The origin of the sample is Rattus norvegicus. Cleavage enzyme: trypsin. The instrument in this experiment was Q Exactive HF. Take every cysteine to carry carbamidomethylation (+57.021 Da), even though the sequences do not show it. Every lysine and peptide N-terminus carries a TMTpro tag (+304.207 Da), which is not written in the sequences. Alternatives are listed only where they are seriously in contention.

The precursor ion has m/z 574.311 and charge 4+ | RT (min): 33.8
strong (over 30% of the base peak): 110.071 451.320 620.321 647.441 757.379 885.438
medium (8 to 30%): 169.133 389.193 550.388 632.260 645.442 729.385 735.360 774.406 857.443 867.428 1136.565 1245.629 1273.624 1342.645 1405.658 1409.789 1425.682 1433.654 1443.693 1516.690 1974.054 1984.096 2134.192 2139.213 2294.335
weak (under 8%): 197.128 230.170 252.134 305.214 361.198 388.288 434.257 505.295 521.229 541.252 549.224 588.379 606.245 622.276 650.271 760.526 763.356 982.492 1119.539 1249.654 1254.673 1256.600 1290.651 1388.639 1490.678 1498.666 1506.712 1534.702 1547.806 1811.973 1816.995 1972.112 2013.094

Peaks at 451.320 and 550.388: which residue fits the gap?
The match is valine (V): gap 99.068, residue mass 99.068.

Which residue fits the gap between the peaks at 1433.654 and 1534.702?
With a residue mass of 101.048, threonine (T) matches the gap of 101.048.

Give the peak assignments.
y1 451.32 | y2 550.39 | y3 647.44 | y4 760.53 | y10 1409.79 | b1 434.26 | b2 505.30 | b3 620.32 | b4 757.38 | b5 885.44 | b6 982.49 | b8 1136.57 | b9 1273.62 | b10 1433.65 | b11 1534.70 | b5-H2O 867.43 | b8-NH3 1119.54 | b9-NH3 1256.60 | b11-H2O 1516.69 | a4 729.39 | a5 857.44 | a9 1245.63 | a10 1405.66 | a11 1506.71 | int PV-CO 169.13 | int PV 197.13 | int PPG 252.13 | int PPGH 389.19 | int PPGHC 549.22 | int PPGHCT 650.27 | imm H 110.07 | cleaved tag 305.21

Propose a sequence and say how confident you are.
EADHQPPGHCTLPVK
Probability: 99%
Could also be: -

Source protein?
E3 ubiquitin-protein ligase TRIM32 (Trim32, Q66H79), residues 126 to 140.